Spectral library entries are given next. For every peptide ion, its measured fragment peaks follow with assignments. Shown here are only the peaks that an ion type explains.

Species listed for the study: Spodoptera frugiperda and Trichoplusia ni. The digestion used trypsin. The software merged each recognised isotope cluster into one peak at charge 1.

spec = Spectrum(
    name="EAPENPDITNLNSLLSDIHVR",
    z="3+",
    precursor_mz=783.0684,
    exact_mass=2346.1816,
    mz_values=np.array([173.092, 173.128, 175.119, 183.077, 199.108, 201.088, 201.123, 212.103, 213.087, 216.099, 227.102, 244.094, 270.141, 341.146, 394.219, 411.247, 524.330, 553.226, 639.356, 666.311, 726.390, 839.473, 895.477, 952.559, 1039.591, 1136.613, 1153.634, 1266.710, 1380.751, 1481.808, 1806.977]),
    intensity_values=np.array([17, 3, 13, 4, 13, 4, 4, 4, 15, 6, 28, 5, 4, 58, 4, 20, 32, 21, 17, 14, 71, 100, 5, 39, 59, 6, 74, 7, 19, 28, 30]),
    assignment=["a2", "SL-CO internal", "y1", "b2-H2O", "PE-CO internal", "b2", "SL internal", "NP internal", "PD internal", "TN internal", "PE internal", "EN internal", "a3", "PEN internal", "y3-NH3", "y3", "y4", "PENPD internal", "y5", "PENPDI internal", "y6", "y7", "y16-NH3++", "y8", "y9", "y10-NH3", "y10", "y11", "y12", "y13", "y16"]
)
Estimated confidence: secure

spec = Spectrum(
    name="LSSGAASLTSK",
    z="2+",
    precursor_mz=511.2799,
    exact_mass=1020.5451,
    mz_values=np.array([129.102, 147.113, 173.129, 183.113, 201.124, 335.192, 367.704, 535.313, 606.349, 677.378, 734.407, 821.440, 908.472]),
    intensity_values=np.array([7, 5, 41, 6, 27, 6, 8, 13, 28, 10, 42, 100, 84]),
    assignment=["y1-H2O", "y1", "a2", "b2-H2O", "b2", "y3", "y8++", "y5", "y6", "y7", "y8", "y9", "y10"]
)
Estimated confidence: secure

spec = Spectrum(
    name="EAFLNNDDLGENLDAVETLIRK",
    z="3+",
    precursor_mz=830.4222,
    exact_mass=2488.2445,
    mz_values=np.array([120.081, 147.115, 171.114, 173.092, 183.077, 187.072, 200.139, 201.087, 201.122, 228.135, 229.093, 229.118, 230.077, 233.165, 261.159, 301.116, 303.215, 330.146, 345.106, 348.157, 371.233, 414.197, 416.299, 433.246, 458.187, 459.148, 461.238, 465.297, 529.381, 630.432, 700.896, 741.458, 759.475, 858.541, 929.578, 1006.507, 1044.609, 1071.541, 1157.692, 1271.745, 1400.790, 1439.811, 1440.790, 1457.801, 1570.884, 1685.920, 1800.950, 1914.977, 2029.027, 2125.079]),
    intensity_values=np.array([54, 2, 2, 17, 12, 3, 3, 41, 3, 9, 3, 3, 3, 15, 7, 4, 11, 12, 9, 23, 2, 3, 9, 3, 4, 12, 3, 4, 7, 21, 3, 3, 62, 38, 55, 12, 74, 7, 15, 42, 4, 3, 4, 100, 26, 12, 17, 13, 36, 5]),
    assignment=["F immonium", "y1", "LG internal", "a2", "b2-H2O", "GE internal", "y3-NH3++", "b2", "DL-CO internal", "LN internal", "NN internal", "DL internal", "ND internal", "FL-CO internal", "FL internal", "GEN internal", "y2", "b3-H2O", "NDD internal", "b3", "y6-H2O++", "LGEN internal", "y3", "a4", "NDDL internal", "NNDD internal", "b4", "y8++", "y4", "y5", "y12++", "y6-H2O", "y6", "y7", "y8", "y18-NH3++", "y9", "y19++", "y10", "y11", "y12", "y13-H2O", "y13-NH3", "y13", "y14", "y15", "y16", "y17", "y18", "y19-NH3"]
)
Estimated confidence: secure